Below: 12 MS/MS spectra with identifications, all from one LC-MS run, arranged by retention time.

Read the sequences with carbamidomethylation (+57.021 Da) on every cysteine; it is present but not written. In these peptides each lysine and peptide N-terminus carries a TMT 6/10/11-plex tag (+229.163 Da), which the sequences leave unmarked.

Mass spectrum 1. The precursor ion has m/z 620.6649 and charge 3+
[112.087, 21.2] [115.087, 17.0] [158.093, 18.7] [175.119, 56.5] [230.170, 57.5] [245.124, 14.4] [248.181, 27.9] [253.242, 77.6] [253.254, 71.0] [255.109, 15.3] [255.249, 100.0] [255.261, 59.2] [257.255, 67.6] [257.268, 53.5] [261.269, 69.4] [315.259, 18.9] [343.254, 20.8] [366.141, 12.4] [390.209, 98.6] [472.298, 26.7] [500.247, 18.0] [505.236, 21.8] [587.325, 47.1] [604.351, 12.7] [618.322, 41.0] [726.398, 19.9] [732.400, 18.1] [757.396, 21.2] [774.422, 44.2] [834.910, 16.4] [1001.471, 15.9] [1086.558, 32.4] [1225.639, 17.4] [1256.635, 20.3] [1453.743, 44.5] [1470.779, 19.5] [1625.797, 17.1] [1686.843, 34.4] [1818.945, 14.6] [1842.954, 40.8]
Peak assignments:
- 175.119: y1
- 390.209: y3
- 505.236: y4
- 618.322: y5
- 774.422: y6
- 343.254: b1
- 472.298: b2
- 587.325: b3
- 1086.558: b7
- 1470.779: b10
- 158.093: y1-NH3
- 245.124: y2-NH3
- 757.396: y6-NH3
- 1001.471: y8-NH3
- 1256.635: y10-NH3
- 726.398: b4-NH3
- 1225.639: b8-NH3
- 1453.743: b10-NH3
- 315.259: a1
- 500.247: internal-EDRV
- 112.087: imm R-NH3
- 230.170: whole tag
ID: LEDRVEDRLDQSR, 0.90
Intensity explained: 49%
Order not shown by the fragments: R4-D7, Q11-S12

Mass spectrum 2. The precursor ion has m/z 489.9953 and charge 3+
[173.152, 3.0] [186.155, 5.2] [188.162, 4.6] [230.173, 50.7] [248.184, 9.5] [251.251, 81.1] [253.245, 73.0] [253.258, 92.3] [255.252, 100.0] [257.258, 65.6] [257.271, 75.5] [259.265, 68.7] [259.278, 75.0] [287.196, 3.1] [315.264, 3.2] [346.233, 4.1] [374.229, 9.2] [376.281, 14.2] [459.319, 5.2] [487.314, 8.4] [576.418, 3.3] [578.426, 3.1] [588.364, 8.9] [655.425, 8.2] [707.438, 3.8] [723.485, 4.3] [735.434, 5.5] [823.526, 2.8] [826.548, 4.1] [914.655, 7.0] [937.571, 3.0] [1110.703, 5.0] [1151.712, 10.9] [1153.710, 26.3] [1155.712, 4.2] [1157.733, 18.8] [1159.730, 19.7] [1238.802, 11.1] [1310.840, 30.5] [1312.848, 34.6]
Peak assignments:
- 376.281: y1
- 287.196: b1
- 374.229: b2
- 487.314: b3
- 588.364: b4
- 735.434: b5
- 346.233: a2
- 459.319: a3
- 707.438: a5
- 230.173: whole tag
ID: GSLTFKK, 0.90
Intensity explained: 12%
Order not shown by the fragments: none

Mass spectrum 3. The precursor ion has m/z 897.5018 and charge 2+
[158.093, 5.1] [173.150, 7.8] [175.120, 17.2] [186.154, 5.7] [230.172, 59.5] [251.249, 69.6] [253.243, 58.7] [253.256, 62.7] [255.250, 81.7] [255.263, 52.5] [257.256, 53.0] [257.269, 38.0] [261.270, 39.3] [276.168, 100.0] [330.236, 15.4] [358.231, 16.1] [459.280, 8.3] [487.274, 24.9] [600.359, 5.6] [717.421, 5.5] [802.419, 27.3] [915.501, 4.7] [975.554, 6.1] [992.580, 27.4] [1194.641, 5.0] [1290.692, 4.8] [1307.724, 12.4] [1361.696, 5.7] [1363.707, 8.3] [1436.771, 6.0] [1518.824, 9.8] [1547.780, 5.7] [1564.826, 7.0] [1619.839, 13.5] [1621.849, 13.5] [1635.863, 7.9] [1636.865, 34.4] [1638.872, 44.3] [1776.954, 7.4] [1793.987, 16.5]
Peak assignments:
- 175.120: y1
- 276.168: y2
- 992.580: y6
- 1194.641: y8
- 1307.724: y9
- 1436.771: y10
- 358.231: b1
- 487.274: b2
- 600.359: b3
- 802.419: b5
- 915.501: b6
- 1518.824: b9
- 158.093: y1-NH3
- 975.554: y6-NH3
- 1290.692: y9-NH3
- 330.236: a1
- 459.280: a2
- 1793.987: precursor
- 717.421: internal-DLKM
- 230.172: whole tag
ID: QELSDLKMDTR, 0.99
Intensity explained: 38%
Order not shown by the fragments: S4-D5, K7-D9

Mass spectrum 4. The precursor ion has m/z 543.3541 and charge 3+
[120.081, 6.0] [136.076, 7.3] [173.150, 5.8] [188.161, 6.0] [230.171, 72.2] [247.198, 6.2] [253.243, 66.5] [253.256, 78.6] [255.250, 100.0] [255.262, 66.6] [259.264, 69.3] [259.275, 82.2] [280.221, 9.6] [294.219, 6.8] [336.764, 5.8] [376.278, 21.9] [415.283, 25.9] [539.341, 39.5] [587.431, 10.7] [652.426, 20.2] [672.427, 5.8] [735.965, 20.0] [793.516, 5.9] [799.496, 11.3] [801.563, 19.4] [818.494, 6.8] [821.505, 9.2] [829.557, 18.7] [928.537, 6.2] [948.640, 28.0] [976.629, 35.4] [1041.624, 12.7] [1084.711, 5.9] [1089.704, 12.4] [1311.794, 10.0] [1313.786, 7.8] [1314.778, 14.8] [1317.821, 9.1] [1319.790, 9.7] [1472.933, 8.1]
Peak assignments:
- 376.278: y1
- 539.341: y2
- 652.426: y3
- 799.496: y4
- 928.537: y5
- 1041.624: y6
- 587.431: b1
- 294.219: b1(2+)
- 829.557: b3
- 415.283: b3(2+)
- 976.629: b4
- 1089.704: b5
- 801.563: a3
- 120.081: imm F
- 136.076: imm Y
- 230.171: whole tag
ID: KLEFIYK, 0.99
Intensity explained: 34%
Order not shown by the fragments: none

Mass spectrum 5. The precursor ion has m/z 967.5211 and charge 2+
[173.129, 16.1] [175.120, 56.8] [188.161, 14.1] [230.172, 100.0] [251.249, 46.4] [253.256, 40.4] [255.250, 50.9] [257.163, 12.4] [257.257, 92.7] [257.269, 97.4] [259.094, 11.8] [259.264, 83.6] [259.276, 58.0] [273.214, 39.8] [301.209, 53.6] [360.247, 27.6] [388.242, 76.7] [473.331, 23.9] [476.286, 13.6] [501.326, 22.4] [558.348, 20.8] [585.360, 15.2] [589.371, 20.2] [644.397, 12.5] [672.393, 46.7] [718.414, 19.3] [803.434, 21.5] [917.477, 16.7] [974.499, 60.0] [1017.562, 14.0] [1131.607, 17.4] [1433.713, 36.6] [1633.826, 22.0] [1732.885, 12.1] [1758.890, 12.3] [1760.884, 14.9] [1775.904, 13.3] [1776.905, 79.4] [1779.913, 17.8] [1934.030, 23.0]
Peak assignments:
- 175.120: y1
- 476.286: y4
- 589.371: y5
- 718.414: y6
- 1017.562: y9
- 1131.607: y10
- 1433.713: y13
- 1633.826: y15
- 301.209: b1
- 388.242: b2
- 501.326: b3
- 558.348: b4
- 672.393: b5
- 803.434: b6
- 917.477: b7
- 974.499: b8
- 257.163: y2-NH3
- 273.214: a1
- 360.247: a2
- 473.331: a3
- 644.397: a5
- 1934.030: precursor
- 259.094: internal-EE
- 230.172: whole tag
ID: ASIGNMNGIEEITTVR, 0.99
Intensity explained: 54%
Order not shown by the fragments: I9-E10, T13-V15

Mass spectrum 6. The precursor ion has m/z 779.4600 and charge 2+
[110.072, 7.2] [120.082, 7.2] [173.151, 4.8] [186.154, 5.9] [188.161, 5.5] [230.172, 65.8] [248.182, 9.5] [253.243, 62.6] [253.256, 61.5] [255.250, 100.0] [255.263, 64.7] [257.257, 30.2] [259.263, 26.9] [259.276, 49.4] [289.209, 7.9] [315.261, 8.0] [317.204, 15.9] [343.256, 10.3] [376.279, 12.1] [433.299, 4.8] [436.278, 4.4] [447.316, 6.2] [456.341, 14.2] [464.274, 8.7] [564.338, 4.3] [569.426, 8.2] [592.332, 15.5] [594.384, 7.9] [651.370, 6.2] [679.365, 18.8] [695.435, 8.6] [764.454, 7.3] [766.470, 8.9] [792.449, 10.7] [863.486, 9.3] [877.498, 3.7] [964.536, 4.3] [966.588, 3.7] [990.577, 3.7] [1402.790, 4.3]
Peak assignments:
- 376.279: y1
- 447.316: y2
- 594.384: y3
- 695.435: y4
- 766.470: y5
- 966.588: y7
- 317.204: b1
- 464.274: b2
- 592.332: b3
- 679.365: b4
- 792.449: b5
- 863.486: b6
- 964.536: b7
- 289.209: a1
- 436.278: a2
- 564.338: a3
- 651.370: a4
- 764.454: a5
- 120.082: imm F
- 230.172: whole tag
ID: SFQSLATFAK, 0.99
Intensity explained: 32%
Order not shown by the fragments: none

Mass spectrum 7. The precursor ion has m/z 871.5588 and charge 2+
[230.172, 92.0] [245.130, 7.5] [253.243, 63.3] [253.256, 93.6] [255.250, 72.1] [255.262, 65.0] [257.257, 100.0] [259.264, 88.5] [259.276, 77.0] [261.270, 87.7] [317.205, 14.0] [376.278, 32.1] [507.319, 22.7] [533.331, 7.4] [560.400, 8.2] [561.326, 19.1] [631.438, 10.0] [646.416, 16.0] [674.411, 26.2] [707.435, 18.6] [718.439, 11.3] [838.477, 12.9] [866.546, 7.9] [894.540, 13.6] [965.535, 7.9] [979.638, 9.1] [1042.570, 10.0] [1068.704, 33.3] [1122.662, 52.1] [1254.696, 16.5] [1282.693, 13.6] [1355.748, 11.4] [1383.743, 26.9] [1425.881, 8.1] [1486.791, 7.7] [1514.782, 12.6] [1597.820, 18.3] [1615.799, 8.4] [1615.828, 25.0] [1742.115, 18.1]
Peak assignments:
- 376.278: y1
- 560.400: y3
- 631.438: y4
- 1068.704: y8
- 317.205: b1
- 561.326: b3
- 674.411: b4
- 866.546: b6-H2O
- 533.331: a3
- 646.416: a4
- 1742.115: precursor
- 230.172: whole tag
ID: SPFIPINIAAIK, 0.90
Intensity explained: 23%
Order not shown by the fragments: P2-F3, P5-I8, A10-I11
Apparently also in the isolation window: YKGSIDCTMTIIKNEGFMSLMK, 4+, precursor 871.73. Ions: y2 507.319, y4 707.435, y5 838.477, y7 1042.570, b6 1122.662, b7 1282.693, b8 1383.743, b9 1514.782, b10 1615.828

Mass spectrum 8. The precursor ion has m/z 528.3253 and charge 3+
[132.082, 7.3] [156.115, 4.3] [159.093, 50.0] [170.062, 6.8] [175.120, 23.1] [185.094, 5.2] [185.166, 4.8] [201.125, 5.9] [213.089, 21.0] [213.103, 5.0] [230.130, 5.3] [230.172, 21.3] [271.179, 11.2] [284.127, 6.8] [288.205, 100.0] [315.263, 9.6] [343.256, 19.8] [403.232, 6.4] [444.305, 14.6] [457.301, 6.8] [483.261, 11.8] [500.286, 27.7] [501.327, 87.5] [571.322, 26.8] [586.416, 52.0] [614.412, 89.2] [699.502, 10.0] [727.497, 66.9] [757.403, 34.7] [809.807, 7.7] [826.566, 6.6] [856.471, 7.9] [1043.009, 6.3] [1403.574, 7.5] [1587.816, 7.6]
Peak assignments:
- 175.120: y1
- 288.205: y2
- 403.232: y3
- 500.286: y4
- 571.322: y5
- 757.403: y6
- 856.471: y7
- 343.256: b1
- 444.305: b2
- 501.327: b3
- 614.412: b4
- 727.497: b5
- 826.566: b6
- 271.179: y2-NH3
- 483.261: y4-NH3
- 315.263: a1
- 586.416: a4
- 699.502: a5
- 185.094: internal-PD-CO
- 213.089: internal-PD
- 284.127: internal-APD
- 159.093: imm W
- 230.172: whole tag
ID: ITGILVWAPDIR, 0.99
Intensity explained: 90%
Order not shown by the fragments: none

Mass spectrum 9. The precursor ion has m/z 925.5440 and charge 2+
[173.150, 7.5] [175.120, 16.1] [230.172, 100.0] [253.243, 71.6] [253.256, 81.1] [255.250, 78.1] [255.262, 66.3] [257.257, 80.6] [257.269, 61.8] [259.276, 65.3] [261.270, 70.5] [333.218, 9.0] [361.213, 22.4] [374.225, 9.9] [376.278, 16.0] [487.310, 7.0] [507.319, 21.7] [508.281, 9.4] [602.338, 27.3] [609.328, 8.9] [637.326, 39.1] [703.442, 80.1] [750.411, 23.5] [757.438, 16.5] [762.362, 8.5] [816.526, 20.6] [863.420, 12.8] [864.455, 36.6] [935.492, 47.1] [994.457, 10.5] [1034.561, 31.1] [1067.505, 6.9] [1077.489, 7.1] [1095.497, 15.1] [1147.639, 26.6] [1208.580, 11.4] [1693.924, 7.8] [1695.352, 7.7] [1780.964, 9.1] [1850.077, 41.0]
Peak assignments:
- 376.278: y1
- 507.319: y2
- 703.442: y4
- 816.526: y5
- 361.213: b1
- 508.281: b2
- 637.326: b3
- 750.411: b4
- 864.455: b5
- 935.492: b6
- 1034.561: b7
- 1147.639: b8
- 333.218: a1
- 609.328: a3
- 1850.077: precursor
- 230.172: whole tag
ID: MFELNAVLPVMK, 0.99
Intensity explained: 41%
Order not shown by the fragments: P9-V10
Apparently also in the isolation window: GSIDCTMTIIKNEGFMSLMKGAGANVLR, 4+, precursor 926.26. Ions: y1 175.120, b2 374.225, b3 487.310, b4 602.338, y8 757.438, b6 863.420, b7 994.457

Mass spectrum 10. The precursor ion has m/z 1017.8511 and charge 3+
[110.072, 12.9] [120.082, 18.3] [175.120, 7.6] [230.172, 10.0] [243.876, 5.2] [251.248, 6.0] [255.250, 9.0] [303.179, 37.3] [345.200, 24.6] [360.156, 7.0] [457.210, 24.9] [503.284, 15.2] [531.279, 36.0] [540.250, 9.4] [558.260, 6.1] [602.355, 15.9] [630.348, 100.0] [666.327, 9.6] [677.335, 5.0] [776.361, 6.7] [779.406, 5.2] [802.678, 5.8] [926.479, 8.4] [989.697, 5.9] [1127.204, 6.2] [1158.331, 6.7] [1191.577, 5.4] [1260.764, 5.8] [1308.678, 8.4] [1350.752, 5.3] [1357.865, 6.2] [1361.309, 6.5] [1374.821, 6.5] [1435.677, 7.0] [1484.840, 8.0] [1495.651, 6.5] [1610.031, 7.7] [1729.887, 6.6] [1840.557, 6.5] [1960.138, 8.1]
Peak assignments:
- 175.120: y1
- 303.179: y2
- 666.327: y5
- 779.406: y6
- 926.479: y7
- 345.200: b1
- 531.279: b2
- 630.348: b3
- 1308.678: b21-H2O(2+)
- 503.284: a2
- 602.355: a3
- 360.156: internal-PFD
- 457.210: internal-PPFD
- 558.260: internal-PPFDT
- 110.072: imm H
- 120.082: imm F
- 230.172: whole tag
ID: DWVPPFDTFALVAGDQHFITFDQR, 0.90
Intensity explained: 70%
Order not shown by the fragments: P4-H17, T20-D22

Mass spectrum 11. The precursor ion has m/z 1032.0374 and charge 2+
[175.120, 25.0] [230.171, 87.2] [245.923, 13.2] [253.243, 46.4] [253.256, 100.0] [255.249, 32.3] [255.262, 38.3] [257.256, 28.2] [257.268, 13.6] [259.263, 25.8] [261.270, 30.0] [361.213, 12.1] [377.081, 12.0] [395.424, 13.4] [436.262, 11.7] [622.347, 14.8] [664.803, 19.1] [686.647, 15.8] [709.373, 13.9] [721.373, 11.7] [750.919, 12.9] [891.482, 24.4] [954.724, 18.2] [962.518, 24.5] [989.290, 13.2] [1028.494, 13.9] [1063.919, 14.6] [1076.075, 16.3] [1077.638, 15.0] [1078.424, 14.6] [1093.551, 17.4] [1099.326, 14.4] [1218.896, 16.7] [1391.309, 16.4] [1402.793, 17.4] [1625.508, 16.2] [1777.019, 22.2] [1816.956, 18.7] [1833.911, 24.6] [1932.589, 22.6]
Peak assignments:
- 175.120: y1
- 361.213: b1
- 721.373: b5
- 891.482: b7
- 962.518: b8
- 1093.551: b9
- 230.171: whole tag
ID: MSTTAVAAMLSTMLYSR, 0.90
Intensity explained: 22%
Order not shown by the fragments: S2-A5, V6-A7, L10-S16

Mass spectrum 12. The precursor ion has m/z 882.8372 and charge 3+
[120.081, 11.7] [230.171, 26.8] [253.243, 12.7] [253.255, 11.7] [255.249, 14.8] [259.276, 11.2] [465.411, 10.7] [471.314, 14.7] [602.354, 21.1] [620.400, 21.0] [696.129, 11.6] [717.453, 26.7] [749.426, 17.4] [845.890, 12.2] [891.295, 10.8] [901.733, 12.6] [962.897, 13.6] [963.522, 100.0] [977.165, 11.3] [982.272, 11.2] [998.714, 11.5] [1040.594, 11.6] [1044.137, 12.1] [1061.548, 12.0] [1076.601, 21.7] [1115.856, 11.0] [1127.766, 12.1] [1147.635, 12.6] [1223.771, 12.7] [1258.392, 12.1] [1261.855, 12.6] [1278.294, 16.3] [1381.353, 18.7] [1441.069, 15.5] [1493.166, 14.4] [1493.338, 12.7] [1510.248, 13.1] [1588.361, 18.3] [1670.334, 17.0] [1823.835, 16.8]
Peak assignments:
- 620.400: y3
- 717.453: y4
- 471.314: b2
- 602.354: b3
- 749.426: b4
- 963.522: b6
- 1076.601: b7
- 120.081: imm F
- 230.171: whole tag
ID: IQMFVDIFPTSLGPPGPPFK, 0.90
Intensity explained: 39%
Order not shown by the fragments: I1-Q2, V5-D6, F8-G16, P18-K20

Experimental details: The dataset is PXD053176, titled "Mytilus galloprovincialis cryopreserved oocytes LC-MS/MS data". Species: Mytilus galloprovincialis. The sample: material: oocytes; multiplexed conditions: seawater control, DMSO 1.5 M, ethylene glycol 1.5 M, each cryoprotectant with flash freezing or monitored slow freezing; fraction: 8. For digestion, trypsin was used. Spectrometer: LTQ Orbitrap Elite.